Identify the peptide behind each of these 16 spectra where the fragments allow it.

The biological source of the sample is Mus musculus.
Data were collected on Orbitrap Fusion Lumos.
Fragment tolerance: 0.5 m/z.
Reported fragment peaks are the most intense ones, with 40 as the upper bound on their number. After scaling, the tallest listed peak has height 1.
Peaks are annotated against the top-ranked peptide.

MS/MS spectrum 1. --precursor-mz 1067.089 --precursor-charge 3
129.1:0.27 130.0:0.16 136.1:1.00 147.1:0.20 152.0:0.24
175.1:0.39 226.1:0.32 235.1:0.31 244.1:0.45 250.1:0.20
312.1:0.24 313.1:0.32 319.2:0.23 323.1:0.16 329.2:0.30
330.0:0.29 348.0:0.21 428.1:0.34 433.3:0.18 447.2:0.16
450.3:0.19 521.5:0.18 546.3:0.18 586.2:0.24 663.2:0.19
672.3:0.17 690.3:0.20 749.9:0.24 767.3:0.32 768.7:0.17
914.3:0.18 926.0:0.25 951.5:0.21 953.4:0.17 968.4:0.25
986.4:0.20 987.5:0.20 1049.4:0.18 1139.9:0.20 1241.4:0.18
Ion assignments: none made
Best match: no peptide assigned

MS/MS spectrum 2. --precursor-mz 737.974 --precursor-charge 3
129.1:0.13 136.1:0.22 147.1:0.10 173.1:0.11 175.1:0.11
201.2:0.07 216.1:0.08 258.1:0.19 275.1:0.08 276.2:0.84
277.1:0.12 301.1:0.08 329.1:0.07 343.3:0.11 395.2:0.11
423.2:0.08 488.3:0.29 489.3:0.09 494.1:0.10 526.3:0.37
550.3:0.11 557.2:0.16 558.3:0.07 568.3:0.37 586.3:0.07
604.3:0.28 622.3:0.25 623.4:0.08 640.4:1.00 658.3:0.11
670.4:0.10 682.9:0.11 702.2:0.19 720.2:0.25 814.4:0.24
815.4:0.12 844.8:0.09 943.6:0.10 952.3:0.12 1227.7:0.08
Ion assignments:
y(1): 175.1
y(2): 276.2
y(4): 488.3
b(2): 201.2
b(3): 329.1
b(11)^2: 586.3
y(2)-H2O: 258.1
y(5)-H3PO4: 557.2
y(8)-H3PO4: 814.4
y(9)-H3PO4: 943.6
b(10)-H3PO4^2: 494.1
b(18)-H2O^3: 640.4
a(2): 173.1
a(3): 301.1
y(6)-H3PO4 or b(13)-H2O^2: 670.4
y(4) M+1: 489.3
y(5)-H3PO4 M+1: 558.3
y(8)-H3PO4 M+1: 815.4
Best match: LSQS[+79.9663]VHHGASSEGSLS[+79.9663]PDTR (about even, 45%); alternatively LSQSVHHGASS[+79.9663]EGSLS[+79.9663]PDTR (less likely, 20%); alternatively LSQSVHHGAS[+79.9663]SEGSLS[+79.9663]PDTR (less likely, 20%)

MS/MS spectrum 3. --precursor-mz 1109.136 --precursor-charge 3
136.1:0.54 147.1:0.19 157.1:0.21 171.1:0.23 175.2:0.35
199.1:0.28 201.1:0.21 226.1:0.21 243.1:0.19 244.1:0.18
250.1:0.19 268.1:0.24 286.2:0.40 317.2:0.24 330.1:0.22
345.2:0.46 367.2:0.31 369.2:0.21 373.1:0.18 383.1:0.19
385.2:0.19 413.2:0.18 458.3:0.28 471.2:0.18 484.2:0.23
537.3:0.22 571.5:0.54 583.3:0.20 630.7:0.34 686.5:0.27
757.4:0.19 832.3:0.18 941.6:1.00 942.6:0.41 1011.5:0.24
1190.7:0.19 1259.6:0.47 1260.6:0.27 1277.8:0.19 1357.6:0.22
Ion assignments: none made
Best match: unassigned

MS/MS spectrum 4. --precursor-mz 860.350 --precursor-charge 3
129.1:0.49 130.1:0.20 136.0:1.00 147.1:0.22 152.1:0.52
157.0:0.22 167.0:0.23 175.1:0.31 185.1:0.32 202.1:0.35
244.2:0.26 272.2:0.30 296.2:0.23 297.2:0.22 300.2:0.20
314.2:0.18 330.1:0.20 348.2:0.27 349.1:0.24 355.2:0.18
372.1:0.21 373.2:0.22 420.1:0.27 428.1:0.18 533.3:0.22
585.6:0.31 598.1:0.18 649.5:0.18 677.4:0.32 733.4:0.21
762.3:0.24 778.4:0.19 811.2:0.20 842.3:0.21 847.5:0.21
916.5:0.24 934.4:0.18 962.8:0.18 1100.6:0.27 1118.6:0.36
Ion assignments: none made
Best match: unknown

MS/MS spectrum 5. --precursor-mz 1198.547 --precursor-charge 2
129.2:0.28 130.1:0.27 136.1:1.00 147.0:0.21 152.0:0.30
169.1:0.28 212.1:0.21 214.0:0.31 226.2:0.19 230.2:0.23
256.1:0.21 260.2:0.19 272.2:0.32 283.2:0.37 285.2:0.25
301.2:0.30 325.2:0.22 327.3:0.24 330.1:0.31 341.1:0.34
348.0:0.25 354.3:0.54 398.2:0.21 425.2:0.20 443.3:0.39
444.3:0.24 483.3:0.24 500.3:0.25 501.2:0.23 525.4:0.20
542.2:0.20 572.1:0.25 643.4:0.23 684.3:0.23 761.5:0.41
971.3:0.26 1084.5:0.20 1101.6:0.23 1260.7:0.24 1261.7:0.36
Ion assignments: none made
Best match: unidentified

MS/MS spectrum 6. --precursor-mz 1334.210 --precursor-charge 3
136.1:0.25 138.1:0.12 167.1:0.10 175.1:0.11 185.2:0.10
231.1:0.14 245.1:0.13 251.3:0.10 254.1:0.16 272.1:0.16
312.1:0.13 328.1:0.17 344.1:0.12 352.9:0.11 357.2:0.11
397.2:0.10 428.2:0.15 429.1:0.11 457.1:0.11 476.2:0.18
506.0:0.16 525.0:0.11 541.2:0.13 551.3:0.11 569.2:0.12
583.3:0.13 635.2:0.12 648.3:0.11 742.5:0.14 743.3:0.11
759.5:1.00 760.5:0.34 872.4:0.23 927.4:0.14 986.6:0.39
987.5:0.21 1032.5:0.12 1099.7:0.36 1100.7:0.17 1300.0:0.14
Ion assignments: none made
Best match: no confident match

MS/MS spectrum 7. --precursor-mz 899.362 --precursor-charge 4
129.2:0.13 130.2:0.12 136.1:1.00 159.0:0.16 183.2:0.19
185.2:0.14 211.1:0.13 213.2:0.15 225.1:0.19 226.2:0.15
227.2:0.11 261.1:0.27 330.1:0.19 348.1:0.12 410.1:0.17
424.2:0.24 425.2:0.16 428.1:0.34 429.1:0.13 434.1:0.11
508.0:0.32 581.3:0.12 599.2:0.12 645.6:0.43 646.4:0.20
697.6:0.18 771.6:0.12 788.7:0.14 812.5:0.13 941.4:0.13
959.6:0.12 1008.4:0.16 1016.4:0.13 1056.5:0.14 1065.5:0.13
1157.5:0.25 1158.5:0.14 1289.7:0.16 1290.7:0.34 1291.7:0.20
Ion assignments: none made
Best match: unassigned

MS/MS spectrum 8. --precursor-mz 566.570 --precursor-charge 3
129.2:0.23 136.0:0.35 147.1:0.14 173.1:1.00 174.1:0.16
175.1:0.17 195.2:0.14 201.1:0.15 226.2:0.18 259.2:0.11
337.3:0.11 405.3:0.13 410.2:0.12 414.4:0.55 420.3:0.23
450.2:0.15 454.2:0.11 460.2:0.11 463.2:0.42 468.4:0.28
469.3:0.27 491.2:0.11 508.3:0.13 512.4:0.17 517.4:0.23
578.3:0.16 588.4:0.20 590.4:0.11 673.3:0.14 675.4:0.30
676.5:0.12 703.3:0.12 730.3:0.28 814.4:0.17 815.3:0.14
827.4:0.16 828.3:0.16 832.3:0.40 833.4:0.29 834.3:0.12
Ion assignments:
y(1): 175.1
y(9)^2: 512.4
b(2): 226.2
b(5): 517.4
b(5)^2: 259.2
b(6): 588.4
b(7): 675.4
y(8)-H3PO4: 828.3
y(9)-H3PO4^2: 463.2
y(4) or b(4): 420.3
b(7) M+1: 676.5
Best match: KPPPPASPGS[+79.9663]S[+79.9663]DSSAR (about even, 45%); alternatively KPPPPASPGSS[+79.9663]DS[+79.9663]SAR (less likely, 10%); alternatively KPPPPASPGS[+79.9663]SDS[+79.9663]SAR (less likely, 10%); alternatively KPPPPASPGSSDS[+79.9663]S[+79.9663]AR (less likely, 10%)

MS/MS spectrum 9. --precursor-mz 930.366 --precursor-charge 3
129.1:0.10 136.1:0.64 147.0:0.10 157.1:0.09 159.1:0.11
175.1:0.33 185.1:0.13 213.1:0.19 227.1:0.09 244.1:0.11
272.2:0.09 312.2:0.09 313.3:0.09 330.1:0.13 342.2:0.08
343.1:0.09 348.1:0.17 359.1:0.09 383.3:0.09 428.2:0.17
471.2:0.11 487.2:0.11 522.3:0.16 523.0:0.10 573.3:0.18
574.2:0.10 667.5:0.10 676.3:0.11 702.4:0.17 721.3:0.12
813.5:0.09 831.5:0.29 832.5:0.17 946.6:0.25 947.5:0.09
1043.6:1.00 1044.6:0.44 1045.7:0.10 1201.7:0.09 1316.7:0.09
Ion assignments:
y(1): 175.1
y(3): 359.1
y(5): 573.3
y(6): 702.4
y(7): 831.5
y(8): 946.6
y(9): 1043.6
y(9)^2: 522.3
y(11): 1201.7
y(12): 1316.7
b(3): 342.2
y(7)-H2O: 813.5
b(5)-H3PO4: 487.2
b(7)-H3PO4: 721.3
a(2): 227.1
a(4): 428.2
b(2)-H3PO4 or y(1)-H2O: 157.1
y(7) M+1: 832.5
y(8) M+1: 947.5
y(9) M+1: 1044.6
Best match: SS[+79.9663]SNESFS[+79.9663]SNQSADSAPDEETLALR (less likely, 10%); alternatively SS[+79.9663]SNESFSSNQS[+79.9663]ADSAPDEETLALR (less likely, 10%); alternatively SS[+79.9663]SNESFSS[+79.9663]NQSADSAPDEETLALR (less likely, 10%); alternatively S[+79.9663]SSNESFS[+79.9663]SNQSADSAPDEETLALR (less likely, 5%)

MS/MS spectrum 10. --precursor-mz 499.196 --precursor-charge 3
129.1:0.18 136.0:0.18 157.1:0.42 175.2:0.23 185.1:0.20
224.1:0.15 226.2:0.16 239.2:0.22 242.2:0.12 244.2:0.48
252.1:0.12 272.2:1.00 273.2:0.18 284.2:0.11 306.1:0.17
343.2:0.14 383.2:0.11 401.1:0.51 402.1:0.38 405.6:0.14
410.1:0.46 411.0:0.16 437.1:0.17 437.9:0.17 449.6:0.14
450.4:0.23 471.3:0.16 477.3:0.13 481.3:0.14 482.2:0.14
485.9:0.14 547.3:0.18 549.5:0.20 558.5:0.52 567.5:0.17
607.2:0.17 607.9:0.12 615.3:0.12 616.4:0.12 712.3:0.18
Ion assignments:
y(1): 175.2
y(2): 272.2
b(2): 185.1
b(3): 242.2
b(7): 616.4
y(8)-H3PO4^2: 485.9
b(3)-H2O: 224.1
b(5)-H2O: 410.1
a(2): 157.1
b(5)-H2O M+1: 411.0
Best match: SPGSVSTHHS[+79.9663]S[+79.9663]PR (less likely, 35%); alternatively SPGS[+79.9663]VSTHHSS[+79.9663]PR (less likely, 25%); alternatively SPGSVS[+79.9663]THHSS[+79.9663]PR (less likely, 10%); alternatively S[+79.9663]PGSVSTHHSS[+79.9663]PR (less likely, 10%)

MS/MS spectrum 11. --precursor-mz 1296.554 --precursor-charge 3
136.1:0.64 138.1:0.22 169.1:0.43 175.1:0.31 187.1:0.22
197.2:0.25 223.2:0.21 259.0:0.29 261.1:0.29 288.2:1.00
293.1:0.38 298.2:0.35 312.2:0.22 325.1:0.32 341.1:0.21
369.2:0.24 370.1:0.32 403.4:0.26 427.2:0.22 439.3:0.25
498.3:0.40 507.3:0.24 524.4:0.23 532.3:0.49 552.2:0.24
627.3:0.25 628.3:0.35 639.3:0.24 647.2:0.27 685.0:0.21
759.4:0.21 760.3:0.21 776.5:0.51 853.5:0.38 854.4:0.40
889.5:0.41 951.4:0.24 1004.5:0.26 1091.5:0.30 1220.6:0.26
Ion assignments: none made
Best match: unidentified

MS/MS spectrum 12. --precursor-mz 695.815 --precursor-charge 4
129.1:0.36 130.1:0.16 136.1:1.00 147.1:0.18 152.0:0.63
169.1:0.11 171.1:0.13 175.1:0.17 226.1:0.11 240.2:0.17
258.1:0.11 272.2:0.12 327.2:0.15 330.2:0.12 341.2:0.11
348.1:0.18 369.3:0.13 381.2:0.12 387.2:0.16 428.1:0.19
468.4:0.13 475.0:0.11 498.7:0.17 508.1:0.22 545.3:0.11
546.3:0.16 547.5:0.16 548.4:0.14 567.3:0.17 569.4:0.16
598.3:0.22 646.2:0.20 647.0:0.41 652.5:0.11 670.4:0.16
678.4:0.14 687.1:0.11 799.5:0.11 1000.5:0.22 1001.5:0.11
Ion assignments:
y(1): 147.1
y(3): 381.2
y(4): 468.4
y(5): 569.4
y(6): 670.4
y(7): 799.5
y(9): 1000.5
b(2): 258.1
b(3): 387.2
y(1)-H2O: 129.1
b(2)-H2O: 240.2
b(3)-H2O: 369.3
b(5)-H2O: 567.3
y(9) M+1: 1001.5
Best match: EKEPTKPLES[+79.9663]PTS[+79.9663]PVSNETTSSFK (about even, 50%); alternatively EKEPT[+79.9663]KPLES[+79.9663]PTSPVSNETTSSFK (less likely, 10%); alternatively EKEPT[+79.9663]KPLESPTS[+79.9663]PVSNETTSSFK (less likely, 10%); alternatively EKEPTKPLES[+79.9663]PT[+79.9663]SPVSNETTSSFK (less likely, 10%)

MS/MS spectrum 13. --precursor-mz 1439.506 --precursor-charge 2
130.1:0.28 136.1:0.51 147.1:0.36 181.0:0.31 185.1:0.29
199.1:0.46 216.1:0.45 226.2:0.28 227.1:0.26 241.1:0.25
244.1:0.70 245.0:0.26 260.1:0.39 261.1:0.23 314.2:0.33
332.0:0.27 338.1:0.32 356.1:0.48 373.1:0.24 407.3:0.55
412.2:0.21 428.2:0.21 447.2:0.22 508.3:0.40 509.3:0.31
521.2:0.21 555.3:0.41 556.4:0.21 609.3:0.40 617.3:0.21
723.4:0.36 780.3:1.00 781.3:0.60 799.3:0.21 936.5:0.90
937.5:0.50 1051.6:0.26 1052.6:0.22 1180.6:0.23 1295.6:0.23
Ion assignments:
y(1): 147.1
y(2): 260.1
y(3): 407.3
y(4): 508.3
y(5): 609.3
y(6): 723.4
y(7): 780.3
y(9): 936.5
y(10): 1051.6
y(11): 1180.6
y(12): 1295.6
b(2): 244.1
b(3): 373.1
y(1)-NH3: 130.1
b(2)-H2O: 226.2
b(3)-NH3: 356.1
a(2): 216.1
y(7) M+1: 781.3
y(9) M+1: 937.5
Best match: NEEDSEGS[+79.9663]S[+79.9663]DEDEDEDGVGNTTFLK (about even, 40%); alternatively NEEDS[+79.9663]EGSS[+79.9663]DEDEDEDGVGNTTFLK (less likely, 30%); alternatively NEEDS[+79.9663]EGS[+79.9663]SDEDEDEDGVGNTTFLK (less likely, 25%)

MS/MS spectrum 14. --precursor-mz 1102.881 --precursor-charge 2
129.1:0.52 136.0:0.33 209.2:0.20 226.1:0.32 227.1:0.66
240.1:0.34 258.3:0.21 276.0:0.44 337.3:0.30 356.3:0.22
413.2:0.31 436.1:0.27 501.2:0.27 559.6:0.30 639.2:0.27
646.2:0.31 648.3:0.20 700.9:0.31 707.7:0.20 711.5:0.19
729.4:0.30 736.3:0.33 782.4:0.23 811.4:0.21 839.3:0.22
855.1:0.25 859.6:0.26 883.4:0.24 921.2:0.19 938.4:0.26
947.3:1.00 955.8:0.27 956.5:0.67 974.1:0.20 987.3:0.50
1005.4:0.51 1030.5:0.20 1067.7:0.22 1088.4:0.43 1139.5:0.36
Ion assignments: none made
Best match: none found

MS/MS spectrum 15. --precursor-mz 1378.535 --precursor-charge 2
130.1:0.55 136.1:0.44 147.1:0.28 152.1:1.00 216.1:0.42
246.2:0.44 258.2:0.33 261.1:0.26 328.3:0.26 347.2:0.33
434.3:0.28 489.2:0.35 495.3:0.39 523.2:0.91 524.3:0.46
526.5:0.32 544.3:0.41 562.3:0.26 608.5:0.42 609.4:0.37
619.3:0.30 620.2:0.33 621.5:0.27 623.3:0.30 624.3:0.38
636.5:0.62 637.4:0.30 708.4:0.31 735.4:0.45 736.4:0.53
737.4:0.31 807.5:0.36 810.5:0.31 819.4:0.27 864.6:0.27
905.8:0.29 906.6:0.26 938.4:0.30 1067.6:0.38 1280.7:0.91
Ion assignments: none made
Best match: not identified

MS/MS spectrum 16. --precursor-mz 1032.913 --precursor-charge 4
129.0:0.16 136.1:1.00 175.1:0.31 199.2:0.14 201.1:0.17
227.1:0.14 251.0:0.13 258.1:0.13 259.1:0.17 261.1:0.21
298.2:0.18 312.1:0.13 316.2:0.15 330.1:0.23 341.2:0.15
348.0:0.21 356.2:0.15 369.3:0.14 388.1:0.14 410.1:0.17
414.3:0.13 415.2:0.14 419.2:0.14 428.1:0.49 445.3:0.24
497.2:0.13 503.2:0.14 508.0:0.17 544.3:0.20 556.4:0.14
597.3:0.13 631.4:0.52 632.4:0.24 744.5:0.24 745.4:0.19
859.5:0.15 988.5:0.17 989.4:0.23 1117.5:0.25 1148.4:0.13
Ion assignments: none made
Best match: no peptide assigned